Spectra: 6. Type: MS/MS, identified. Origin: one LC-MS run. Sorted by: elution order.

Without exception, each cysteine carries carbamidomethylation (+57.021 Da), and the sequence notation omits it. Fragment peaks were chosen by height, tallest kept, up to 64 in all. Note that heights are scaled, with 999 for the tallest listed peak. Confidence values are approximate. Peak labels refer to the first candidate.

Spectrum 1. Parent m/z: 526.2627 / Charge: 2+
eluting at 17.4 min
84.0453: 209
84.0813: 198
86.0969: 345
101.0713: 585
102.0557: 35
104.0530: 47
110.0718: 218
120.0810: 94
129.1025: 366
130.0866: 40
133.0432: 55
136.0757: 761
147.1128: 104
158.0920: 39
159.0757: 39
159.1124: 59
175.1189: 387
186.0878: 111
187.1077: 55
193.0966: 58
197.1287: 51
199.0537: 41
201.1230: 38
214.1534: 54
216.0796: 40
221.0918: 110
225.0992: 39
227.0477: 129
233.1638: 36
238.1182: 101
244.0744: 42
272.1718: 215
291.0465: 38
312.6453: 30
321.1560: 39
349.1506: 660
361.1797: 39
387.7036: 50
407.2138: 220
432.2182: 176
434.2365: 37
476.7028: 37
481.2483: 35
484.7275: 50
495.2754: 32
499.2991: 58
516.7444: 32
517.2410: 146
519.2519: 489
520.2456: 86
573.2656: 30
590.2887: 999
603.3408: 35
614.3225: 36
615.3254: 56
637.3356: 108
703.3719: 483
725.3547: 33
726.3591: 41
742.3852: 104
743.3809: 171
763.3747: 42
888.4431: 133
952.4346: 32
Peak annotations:
- 175.1189: y_1
- 361.1797: y_3
- 432.2182: y_4
- 519.2519: y_5
- 590.2887: y_6
- 703.3719: y_7
- 221.0918: b_2
- 349.1506: b_3
- 158.0920: y_1-NH3
- 573.2656: y_6-NH3
- 407.2138: y_8-H2O++
- 193.0966: a_2
- 321.1560: a_3
- 159.0757: AS internal
- 186.0878: GQ internal
- 84.0453: immonium Q-NH3
- 86.0969: immonium L/I
- 101.0713: immonium Q
- 136.0757: immonium Y
Best candidate: YGQIASAADR
Reliability: very strong

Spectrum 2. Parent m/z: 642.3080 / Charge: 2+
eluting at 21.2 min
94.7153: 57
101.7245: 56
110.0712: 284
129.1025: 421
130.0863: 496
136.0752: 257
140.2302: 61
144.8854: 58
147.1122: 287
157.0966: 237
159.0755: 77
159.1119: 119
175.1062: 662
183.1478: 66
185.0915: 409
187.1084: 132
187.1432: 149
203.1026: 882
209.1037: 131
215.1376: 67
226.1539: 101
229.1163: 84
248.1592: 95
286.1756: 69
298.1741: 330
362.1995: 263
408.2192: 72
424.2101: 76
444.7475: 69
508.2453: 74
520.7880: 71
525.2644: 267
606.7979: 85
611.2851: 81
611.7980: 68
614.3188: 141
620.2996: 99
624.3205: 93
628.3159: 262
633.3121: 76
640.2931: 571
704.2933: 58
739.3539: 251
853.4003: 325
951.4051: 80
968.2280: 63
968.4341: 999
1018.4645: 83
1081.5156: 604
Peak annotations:
- 147.1122: y_1
- 248.1592: y_2
- 362.1995: y_3
- 525.2644: y_4
- 640.2931: y_5
- 739.3539: y_6
- 853.4003: y_7
- 968.4341: y_8
- 1081.5156: y_9
- 203.1026: b_2
- 129.1025: y_1-H2O
- 130.0863: y_1-NH3
- 508.2453: y_4-NH3
- 951.4051: y_8-NH3
- 185.0915: b_2-H2O
- 298.1741: b_3-H2O
- 1018.4645: b_9-H2O
- 175.1062: a_2
- 633.3121: parent-H2O++
- 187.1432: TI-CO internal
- 215.1376: TI internal
- 229.1163: ID internal
- 136.0752: immonium Y
Best candidate: TTIDNVDYNTK
Reliability: very strong

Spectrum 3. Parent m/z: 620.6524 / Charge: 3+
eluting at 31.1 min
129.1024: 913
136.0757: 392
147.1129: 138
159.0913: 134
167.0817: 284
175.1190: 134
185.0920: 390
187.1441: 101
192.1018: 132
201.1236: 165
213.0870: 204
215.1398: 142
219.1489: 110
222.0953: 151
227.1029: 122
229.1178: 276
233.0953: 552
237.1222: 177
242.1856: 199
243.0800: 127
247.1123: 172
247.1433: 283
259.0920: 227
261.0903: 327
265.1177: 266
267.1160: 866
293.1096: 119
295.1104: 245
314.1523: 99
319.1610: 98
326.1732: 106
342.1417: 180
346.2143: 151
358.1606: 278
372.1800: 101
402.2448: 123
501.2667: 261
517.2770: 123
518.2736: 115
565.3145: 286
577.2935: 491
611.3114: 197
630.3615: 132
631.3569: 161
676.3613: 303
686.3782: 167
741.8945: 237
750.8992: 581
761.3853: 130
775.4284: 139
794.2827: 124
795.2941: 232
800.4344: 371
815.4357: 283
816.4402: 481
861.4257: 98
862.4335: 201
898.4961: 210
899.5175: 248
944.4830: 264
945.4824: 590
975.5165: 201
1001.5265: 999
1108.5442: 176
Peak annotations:
- 147.1129: y_1
- 577.2935: y_5
- 676.3613: y_6
- 775.4284: y_7
- 1001.5265: y_9
- 501.2667: y_9++
- 565.3145: y_10++
- 686.3782: y_12++
- 750.8992: y_13++
- 800.4344: y_14++
- 261.0903: b_2
- 129.1024: y_1-H2O
- 237.1222: y_4-NH3++
- 741.8945: y_13-H2O++
- 243.0800: b_2-H2O
- 233.0953: a_2
- 326.1732: PEV internal
- 358.1606: VEE internal
Best candidate: EMVEELKPEVVSQNTK
Reliability: very strong

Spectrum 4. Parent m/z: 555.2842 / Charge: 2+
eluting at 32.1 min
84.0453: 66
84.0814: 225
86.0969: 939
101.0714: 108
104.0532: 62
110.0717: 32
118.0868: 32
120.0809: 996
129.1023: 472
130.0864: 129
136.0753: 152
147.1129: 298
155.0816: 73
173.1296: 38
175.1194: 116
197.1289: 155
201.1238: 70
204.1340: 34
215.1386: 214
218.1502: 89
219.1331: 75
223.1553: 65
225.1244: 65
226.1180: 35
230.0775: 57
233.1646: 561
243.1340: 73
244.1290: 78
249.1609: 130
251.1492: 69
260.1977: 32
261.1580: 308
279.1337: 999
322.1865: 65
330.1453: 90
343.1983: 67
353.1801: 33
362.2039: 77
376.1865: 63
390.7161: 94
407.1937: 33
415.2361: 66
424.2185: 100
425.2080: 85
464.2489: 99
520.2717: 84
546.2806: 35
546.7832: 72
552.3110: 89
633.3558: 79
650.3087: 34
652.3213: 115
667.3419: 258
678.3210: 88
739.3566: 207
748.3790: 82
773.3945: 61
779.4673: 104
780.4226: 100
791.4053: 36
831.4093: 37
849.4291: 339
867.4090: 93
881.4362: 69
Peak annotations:
- 147.1129: y_1
- 261.1580: y_2
- 424.2185: y_3
- 552.3110: y_4
- 667.3419: y_5
- 780.4226: y_6
- 390.7161: y_6++
- 464.2489: y_7++
- 330.1453: b_3
- 849.4291: b_7
- 425.2080: b_7++
- 129.1023: y_1-H2O
- 130.0864: y_1-NH3
- 244.1290: y_2-NH3
- 407.1937: y_3-NH3
- 650.3087: y_5-NH3
- 831.4093: b_7-H2O
- 84.0453: a_1
- 155.0816: a_2
- 546.2806: parent-H2O++
- 376.1865: FLD internal
- 84.0814: immonium K-NH3
- 86.0969: immonium L/I
- 101.0714: immonium Q
- 120.0809: immonium F
- 136.0753: immonium Y
Best candidate: (-17.03)-QAFLDKYNK
Reliability: very strong

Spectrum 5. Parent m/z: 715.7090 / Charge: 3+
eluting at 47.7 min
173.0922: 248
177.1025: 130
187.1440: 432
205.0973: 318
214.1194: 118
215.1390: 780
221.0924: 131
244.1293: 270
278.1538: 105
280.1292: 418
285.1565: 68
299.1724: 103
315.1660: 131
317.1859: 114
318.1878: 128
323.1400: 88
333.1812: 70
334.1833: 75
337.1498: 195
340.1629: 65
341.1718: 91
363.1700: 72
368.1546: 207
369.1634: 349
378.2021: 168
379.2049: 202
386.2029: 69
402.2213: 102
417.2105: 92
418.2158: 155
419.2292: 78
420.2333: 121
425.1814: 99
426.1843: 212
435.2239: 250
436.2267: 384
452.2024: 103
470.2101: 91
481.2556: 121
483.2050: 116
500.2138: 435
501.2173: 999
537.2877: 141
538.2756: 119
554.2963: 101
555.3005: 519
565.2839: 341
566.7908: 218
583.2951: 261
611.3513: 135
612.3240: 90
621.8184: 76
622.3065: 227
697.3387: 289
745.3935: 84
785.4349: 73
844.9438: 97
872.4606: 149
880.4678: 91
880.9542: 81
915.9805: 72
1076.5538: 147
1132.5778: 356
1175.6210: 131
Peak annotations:
- 278.1538: y_2
- 785.4349: y_7
- 1076.5538: y_9
- 1175.6210: y_10
- 745.3935: y_13++
- 844.9438: y_15++
- 880.4678: y_16++
- 915.9805: y_17++
- 173.0922: b_2
- 244.1293: b_3
- 315.1660: b_4
- 386.2029: b_5
Best candidate: TAAAAAAQTNVVYQHLSAVMK
Reliability: strong

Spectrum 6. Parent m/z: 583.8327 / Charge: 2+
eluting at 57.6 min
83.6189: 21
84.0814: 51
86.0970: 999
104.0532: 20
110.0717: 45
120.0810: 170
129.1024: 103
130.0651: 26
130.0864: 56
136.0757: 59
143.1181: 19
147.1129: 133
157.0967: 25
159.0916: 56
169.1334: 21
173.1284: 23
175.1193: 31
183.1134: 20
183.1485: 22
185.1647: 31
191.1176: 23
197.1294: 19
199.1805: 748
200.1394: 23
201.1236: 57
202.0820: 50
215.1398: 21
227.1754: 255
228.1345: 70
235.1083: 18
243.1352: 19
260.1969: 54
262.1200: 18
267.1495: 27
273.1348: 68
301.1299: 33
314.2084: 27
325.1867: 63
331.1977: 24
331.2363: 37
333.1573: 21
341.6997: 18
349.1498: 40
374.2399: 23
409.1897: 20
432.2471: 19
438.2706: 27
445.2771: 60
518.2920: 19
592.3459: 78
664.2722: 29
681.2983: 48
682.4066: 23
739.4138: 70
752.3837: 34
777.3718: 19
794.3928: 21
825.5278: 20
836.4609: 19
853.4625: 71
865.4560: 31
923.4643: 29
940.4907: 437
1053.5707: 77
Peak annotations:
- 147.1129: y_1
- 260.1969: y_2
- 331.2363: y_3
- 445.2771: y_4
- 592.3459: y_5
- 739.4138: y_6
- 853.4625: y_7
- 940.4907: y_8
- 1053.5707: y_9
- 227.1754: b_2
- 314.2084: b_3
- 129.1024: y_1-H2O
- 130.0864: y_1-NH3
- 923.4643: y_8-NH3
- 199.1805: a_2
- 173.1284: LS-CO internal
- 183.1134: LS-H2O internal
- 201.1236: LS internal
- 202.0820: SN internal
- 262.1200: NF internal
- 333.1573: FNA internal
- 349.1498: SNF internal
- 409.1897: NFF internal
- 84.0814: immonium K-NH3
- 86.0970: immonium L/I
- 120.0810: immonium F
Best candidate: ILSNFFNAIK
Reliability: very strong

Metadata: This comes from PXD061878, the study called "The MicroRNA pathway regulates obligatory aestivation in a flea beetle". The sample analysed here came from Psylliodes chrysocephalus. The sample: material: whole body, adult females (pool of 4). Proteins were proteolysed with trypsin. Fragment spectra were generated by HCD and measured on Q Exactive.